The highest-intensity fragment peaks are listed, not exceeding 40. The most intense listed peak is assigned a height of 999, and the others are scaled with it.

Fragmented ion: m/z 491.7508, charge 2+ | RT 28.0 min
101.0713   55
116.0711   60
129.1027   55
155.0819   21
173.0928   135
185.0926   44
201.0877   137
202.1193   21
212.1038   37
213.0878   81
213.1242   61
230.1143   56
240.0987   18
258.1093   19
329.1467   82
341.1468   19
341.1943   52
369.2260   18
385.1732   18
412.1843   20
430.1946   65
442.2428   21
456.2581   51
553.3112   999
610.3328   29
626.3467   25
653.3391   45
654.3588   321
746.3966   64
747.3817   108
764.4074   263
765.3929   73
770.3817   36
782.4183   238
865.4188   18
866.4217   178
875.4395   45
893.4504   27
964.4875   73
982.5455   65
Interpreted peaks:
* 116.0711 = y1+ +P
* 213.1242 = y2+ +P
* 369.2260 = y3+ +R
* 456.2581 = y4+ +S
* 553.3112 = y5+ +P
* 654.3588 = y6+ +T
* 782.4183 = y7+ +Q
* 201.0877 = b2+ +AE
* 329.1467 = b3+ +Q
* 430.1946 = b4+ +T
* 770.3817 = b7+ +PSR
* 764.4074 = y7-H2O+
* 765.3929 = y7-NH3+
* 893.4504 = y8-H2O+
* 412.1843 = b4-H2O+
* 173.0928 = a2+
* 185.0926 = internal PS
* 202.1193 = internal QT-CO
* 212.1038 = internal QT-H2O
* 230.1143 = internal QT
* 240.0987 = internal EQ-H2O
* 258.1093 = internal EQ
* 341.1943 = internal PSR
* 442.2428 = internal TPSR
* 101.0713 = imm Q
Top candidate: AEQTPSRPP
Posterior probability: 99%
Modified residues: none | Precursor mass error: -0.9 ppm | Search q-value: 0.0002 | From protein: B-cell CLL/lymphoma 9-like protein (BCL9L, Q86UU0) | Location: 1367-1375

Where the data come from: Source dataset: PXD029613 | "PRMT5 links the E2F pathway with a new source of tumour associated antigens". The sample analysed here came from Homo sapiens. HLA class I complexes immunoprecipitated with W6/32 antibody, eluted with acetic acid, peptides separated on ProSwift RP-1S into two pooled fractions (even/odd), label-free, Orbitrap Fusion Lumos. Sample details: strain: HCT116; material: colon cancer cells. The peptides were measured without protease digestion. Acquisition instrument: Orbitrap Fusion Lumos.